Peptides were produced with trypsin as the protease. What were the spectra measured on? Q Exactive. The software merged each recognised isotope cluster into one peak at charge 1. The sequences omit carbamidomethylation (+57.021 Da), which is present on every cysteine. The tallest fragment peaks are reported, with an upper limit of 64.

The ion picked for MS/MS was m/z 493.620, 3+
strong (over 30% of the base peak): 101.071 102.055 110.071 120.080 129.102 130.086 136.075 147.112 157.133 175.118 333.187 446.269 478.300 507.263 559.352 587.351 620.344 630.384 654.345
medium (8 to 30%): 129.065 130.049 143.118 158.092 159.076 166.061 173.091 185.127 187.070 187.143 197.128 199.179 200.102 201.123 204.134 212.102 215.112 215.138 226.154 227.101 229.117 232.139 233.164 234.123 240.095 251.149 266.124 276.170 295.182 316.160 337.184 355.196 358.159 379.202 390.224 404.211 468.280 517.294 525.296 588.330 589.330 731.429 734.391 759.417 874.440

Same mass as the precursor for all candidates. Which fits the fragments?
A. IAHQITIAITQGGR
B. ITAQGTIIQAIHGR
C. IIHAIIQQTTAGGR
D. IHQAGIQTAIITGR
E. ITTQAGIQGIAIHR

(D)
How many b and y ions does each candidate match? 3 for A, 3 for B, 2 for C, 12 for D and 2 for E.

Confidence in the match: near certain
Peak identities: imm Q (101.071), imm H (110.071), y1-NH3 (158.092), y1 (175.118), y2-NH3 (215.112), y2 (232.139), b2 (251.149), y3-NH3 (316.160), y3 (333.187), b3 (379.202), y4 (446.269), b5 (507.263), b10++ (517.294), y5 (559.352), b6 (620.344), y6 (630.384), y7 (731.429)